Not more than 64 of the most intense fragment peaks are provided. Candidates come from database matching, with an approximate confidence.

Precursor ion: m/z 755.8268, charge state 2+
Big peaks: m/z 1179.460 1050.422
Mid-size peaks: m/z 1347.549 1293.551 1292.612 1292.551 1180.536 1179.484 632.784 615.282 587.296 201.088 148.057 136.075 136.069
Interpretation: YGNDDDRVDEIAE, probable, 85%
Formula: C61H91N17O28
Monoisotopic mass: 1509.6219 Da
Mass error: +11.3 ppm
Explained intensity: 53%
Bond coverage: 4 of 12
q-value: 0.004
Neutral mass: 1509.639 Da
Stretches of unproven order: G2-D9, A12-E13
Ion assignments: imm. Y (136.075); y2-H2O (201.088); b9 (1050.422); b10 (1179.460); b11 (1292.551); b11 isotope (1293.551); y12 (1347.549)

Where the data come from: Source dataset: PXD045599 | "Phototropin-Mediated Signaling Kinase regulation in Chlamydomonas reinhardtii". Source species: Chlamydomonas reinhardtii. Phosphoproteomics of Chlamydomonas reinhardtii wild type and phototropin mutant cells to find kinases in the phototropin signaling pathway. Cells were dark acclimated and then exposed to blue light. Protein digestion was performed with trypsin. These spectra were measured on TripleTOF 5600.